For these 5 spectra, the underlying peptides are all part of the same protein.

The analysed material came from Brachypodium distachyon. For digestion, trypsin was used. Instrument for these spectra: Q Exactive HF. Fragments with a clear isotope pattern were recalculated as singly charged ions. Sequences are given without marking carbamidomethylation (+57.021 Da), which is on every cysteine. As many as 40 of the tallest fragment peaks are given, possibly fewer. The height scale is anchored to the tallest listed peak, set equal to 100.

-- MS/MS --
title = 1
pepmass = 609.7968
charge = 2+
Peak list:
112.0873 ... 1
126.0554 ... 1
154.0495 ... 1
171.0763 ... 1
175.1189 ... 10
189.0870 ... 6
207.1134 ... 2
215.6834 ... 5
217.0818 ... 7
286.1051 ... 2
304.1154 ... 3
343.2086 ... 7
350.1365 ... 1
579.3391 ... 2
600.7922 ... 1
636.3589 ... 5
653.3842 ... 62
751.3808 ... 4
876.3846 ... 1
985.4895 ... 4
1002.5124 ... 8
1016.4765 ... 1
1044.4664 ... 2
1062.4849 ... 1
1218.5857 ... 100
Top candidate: SESFDGPRPAR (confident, 99%)
Ions assigned: R-17 immonium = 112.0873 | y(1) = 175.1189 | a(2) = 189.0870 | b(2) = 217.0818 | b(3)-18 = 286.1051 | b(3) = 304.1154 | y(3) = 343.2086 | internal-SFD = 350.1365 | y(5)-17 = 579.3391 | prec-18^2+ = 600.7922 | y(6)-17 = 636.3589 | y(6) = 653.3842 | y(7)-17 = 751.3808 | b(8) = 876.3846 | y(9)-17 = 985.4895 | y(9) = 1002.5124 | a(10) = 1016.4765 | b(10) = 1044.4664 | prec = 1218.5857

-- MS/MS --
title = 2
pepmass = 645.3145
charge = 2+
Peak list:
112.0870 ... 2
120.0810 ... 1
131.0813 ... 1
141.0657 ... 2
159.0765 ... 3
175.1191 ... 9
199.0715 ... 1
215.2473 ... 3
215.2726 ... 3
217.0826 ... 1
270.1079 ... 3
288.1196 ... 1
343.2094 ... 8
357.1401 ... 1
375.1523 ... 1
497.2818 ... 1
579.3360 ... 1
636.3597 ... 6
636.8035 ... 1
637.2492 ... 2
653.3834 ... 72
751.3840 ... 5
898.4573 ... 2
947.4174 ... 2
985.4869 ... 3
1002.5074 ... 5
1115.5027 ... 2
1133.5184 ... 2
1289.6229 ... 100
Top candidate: ASESFDGPRPAR (confident, 99%)
Ions assigned: R-17 immonium = 112.0870 | F immonium = 120.0810 | a(2) = 131.0813 | b(2)-18 = 141.0657 | b(2) = 159.0765 | y(1) = 175.1191 | internal-SE-18 = 199.0715 | internal-SE = 217.0826 | b(3)-18 = 270.1079 | b(3) = 288.1196 | y(3) = 343.2094 | b(4)-18 = 357.1401 | b(4) = 375.1523 | y(5)-17 = 579.3360 | y(6)-17 = 636.3597 | prec-17^2+ = 636.8035 | b(6) = 637.2492 | y(6) = 653.3834 | y(7)-17 = 751.3840 | y(8)-17 = 898.4573 | b(9) = 947.4174 | y(9)-17 = 985.4869 | y(9) = 1002.5074 | b(11) = 1115.5027 | prec = 1289.6229

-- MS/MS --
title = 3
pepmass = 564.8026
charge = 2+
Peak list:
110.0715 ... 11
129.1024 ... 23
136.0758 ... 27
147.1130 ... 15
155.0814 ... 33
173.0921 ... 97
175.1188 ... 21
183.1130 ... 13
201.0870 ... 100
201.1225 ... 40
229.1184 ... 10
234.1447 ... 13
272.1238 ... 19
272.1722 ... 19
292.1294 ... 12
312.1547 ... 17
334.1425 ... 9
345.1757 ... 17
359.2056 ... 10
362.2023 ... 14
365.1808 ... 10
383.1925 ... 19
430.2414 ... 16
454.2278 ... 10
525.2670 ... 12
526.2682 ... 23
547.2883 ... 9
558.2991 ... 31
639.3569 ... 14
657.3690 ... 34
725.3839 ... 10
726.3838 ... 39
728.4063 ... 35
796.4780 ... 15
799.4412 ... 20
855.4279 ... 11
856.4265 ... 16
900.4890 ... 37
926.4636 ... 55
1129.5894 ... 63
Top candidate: EVTAAVQASPR (confident, 99%)
Ions assigned: y(1) = 175.1188 | a(2) = 201.1225 | b(2) = 229.1184 | y(2) = 272.1722 | b(3)-18 = 312.1547 | y(3) = 359.2056 | b(4)-18 = 383.1925 | y(4) = 430.2414 | b(5)-18 = 454.2278 | y(5) = 558.2991 | y(6)-18 = 639.3569 | y(6) = 657.3690 | y(7) = 728.4063 | y(8) = 799.4412 | y(9) = 900.4890

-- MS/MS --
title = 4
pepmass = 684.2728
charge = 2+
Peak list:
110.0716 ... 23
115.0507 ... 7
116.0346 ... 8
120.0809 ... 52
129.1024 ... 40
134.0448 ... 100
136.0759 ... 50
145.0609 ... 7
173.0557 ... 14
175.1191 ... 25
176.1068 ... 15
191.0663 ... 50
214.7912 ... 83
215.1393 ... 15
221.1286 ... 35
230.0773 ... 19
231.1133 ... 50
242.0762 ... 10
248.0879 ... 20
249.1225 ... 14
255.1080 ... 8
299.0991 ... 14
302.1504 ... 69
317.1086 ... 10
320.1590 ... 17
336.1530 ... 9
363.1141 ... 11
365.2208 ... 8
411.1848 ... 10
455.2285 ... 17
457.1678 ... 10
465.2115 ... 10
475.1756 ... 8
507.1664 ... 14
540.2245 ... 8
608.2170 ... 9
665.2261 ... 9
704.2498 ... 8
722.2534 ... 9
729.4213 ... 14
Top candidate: FTAYYGGTGSDGGD (confident, 99%)
Ions assigned: internal-GG = 115.0507 | y(1)-18 = 116.0346 | F immonium = 120.0809 | y(1) = 134.0448 | Y immonium = 136.0759 | internal-GS = 145.0609 | y(2)-18 = 173.0557 | y(2) = 191.0663 | a(2) = 221.1286 | y(3)-18 = 230.0773 | b(2)-18 = 231.1133 | y(3) = 248.0879 | b(2) = 249.1225 | b(3)-18 = 302.1504 | internal-GSDG = 317.1086 | b(3) = 320.1590 | internal-TAY = 336.1530 | y(4) = 363.1141 | b(4)-18 = 465.2115 | y(6) = 507.1664 | y(7) = 608.2170 | y(8) = 665.2261 | y(9)-18 = 704.2498 | y(9) = 722.2534

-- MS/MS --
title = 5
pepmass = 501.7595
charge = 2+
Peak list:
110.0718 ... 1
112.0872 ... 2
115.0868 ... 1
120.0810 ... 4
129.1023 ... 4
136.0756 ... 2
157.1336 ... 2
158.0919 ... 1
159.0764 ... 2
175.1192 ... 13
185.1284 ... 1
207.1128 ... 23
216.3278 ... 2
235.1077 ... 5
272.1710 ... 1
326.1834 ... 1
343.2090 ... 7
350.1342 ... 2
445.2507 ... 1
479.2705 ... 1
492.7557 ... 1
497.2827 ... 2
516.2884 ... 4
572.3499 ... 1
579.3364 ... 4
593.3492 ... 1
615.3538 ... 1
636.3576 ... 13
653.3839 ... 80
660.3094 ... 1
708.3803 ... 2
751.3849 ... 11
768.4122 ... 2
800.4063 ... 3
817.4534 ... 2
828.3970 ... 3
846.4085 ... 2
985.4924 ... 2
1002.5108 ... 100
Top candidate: SFDGPRPAR (confident, 98%)
Ions assigned: R-17 immonium = 112.0872 | F immonium = 120.0810 | y(1)-17 = 158.0919 | y(1) = 175.1192 | a(2) = 207.1128 | b(2) = 235.1077 | y(3)-17 = 326.1834 | y(3) = 343.2090 | b(3) = 350.1342 | prec-18^2+ = 492.7557 | y(5)-17 = 579.3364 | y(6)-17 = 636.3576 | y(6) = 653.3839 | b(6) = 660.3094 | y(7)-17 = 751.3849 | y(7) = 768.4122 | a(8) = 800.4063 | b(8) = 828.3970 | prec = 1002.5108

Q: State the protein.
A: Uncharacterized protein (LOC100827723, I1IQE0).

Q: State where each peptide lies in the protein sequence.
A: ASESFDGPRPAR (72-83), SESFDGPRPAR (73-83), SFDGPRPAR (75-83), FTAYYGGTGSDGGD (101-114), EVTAAVQASPR (198-208).

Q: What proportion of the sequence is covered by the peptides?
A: 37 of 221 residues (17%).